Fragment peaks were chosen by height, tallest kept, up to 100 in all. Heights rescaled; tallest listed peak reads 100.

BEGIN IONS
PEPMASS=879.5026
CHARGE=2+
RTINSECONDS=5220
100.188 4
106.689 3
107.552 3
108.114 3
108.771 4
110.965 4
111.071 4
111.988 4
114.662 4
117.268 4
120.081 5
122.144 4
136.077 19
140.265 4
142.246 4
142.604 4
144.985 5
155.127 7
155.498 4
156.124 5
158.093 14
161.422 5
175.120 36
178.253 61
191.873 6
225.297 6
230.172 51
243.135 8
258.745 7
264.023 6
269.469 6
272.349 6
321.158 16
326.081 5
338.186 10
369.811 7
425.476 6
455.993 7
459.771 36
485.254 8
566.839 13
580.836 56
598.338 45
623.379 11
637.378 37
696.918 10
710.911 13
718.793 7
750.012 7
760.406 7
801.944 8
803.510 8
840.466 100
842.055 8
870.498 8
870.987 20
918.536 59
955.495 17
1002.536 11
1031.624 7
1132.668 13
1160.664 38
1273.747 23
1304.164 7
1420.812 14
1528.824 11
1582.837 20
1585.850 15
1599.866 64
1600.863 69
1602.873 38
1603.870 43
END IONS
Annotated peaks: 840.466 is y6; 918.536 is b4; 580.836 is b6++; 230.172 is tag ion; 598.338 is y4; 1160.664 is b6; 637.378 is b7++; 175.120 is y1; 1273.747 is b7; 870.987 is precursor-NH3++; 136.077 is imm(Y); 955.495 is y7; 321.158 is y2-NH3; 158.093 is y1-NH3; 1420.812 is b8; 710.911 is b8++; 1132.668 is a6; 338.186 is y2; 870.498 is precursor-H2O++; 485.254 is y3; 243.135 is int(LE); 803.510 is b3; 1031.624 is b5; 120.081 is imm(F)
Possible identities:
- [TMT6plex]-SK[TMT6plex]EDLELFYR - almost certain, 99%
Chemical formula: C75[13C]8H130N16[15N]2O23; Calculated mass: 1756.9765 Da; Share of listed intensity explained: 52%; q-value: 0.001; From protein: ATPase associated with various cellular activities AAA_5 (Dhaf_4082, B8FT75); Position in protein: 271-280

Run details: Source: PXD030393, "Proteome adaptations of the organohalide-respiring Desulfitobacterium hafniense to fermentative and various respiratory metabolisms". The sample was sourced from Desulfitobacterium hafniense DCB-2. Conditions of this sample: strain: DCB-2; material: cells; extract: OFF-Gel peptide fraction; fraction: 03. The proteins underwent trypsin digestion. MS2 spectra: HCD, acquired on Orbitrap Fusion Lumos.